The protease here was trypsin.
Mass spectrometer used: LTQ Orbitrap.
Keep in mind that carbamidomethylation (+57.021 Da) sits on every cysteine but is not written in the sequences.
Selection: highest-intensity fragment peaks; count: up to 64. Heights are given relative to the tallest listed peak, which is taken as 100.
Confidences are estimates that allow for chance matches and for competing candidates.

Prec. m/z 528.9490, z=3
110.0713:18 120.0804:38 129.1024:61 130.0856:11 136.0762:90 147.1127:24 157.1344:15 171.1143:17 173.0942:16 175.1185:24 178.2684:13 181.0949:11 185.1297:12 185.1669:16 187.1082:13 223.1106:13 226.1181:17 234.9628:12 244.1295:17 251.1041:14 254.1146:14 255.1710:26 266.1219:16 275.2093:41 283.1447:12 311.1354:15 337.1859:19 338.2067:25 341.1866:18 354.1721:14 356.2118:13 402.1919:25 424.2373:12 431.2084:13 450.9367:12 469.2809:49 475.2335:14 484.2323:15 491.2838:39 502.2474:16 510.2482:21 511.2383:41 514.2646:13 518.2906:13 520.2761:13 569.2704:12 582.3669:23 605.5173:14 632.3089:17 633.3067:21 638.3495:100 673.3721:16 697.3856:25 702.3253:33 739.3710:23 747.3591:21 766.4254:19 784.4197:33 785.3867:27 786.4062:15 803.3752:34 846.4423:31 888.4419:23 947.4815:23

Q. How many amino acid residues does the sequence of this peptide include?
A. Its length is 14 residues.

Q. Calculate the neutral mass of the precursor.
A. Taking the proton mass 1.00728 off the m/z and then multiplying by 3 gives 1583.825 Da.

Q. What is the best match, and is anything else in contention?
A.
  KPTAALDSYFTDKK, probability 99%

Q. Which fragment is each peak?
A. 638.35 = y5, 136.08 = imm. Y, 129.10 = y1-18, 469.28 = b5, 275.21 = y2, 491.28 = y4, 120.08 = imm. F, 784.42 = b8, 697.39 = b7, 147.11 = y1, 888.44 = y7, 582.37 = b6, 947.48 = b9, 244.13 = TAA internal, 226.12 = TAA-18 internal, 502.25 = y8(2+), 187.11 = y3-17(2+), 130.09 = y1-17

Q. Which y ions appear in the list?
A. y1, y2, y4, y5, y7 and y8.

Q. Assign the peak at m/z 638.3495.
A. It is y5 at m/z 638.3495: the last 5 residues (FTDKK), charge 1+.

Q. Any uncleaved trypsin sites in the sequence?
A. The sequence shows 1: after K13.

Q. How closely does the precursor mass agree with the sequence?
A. Calculated m/z: 528.9471; error: +3.6 ppm.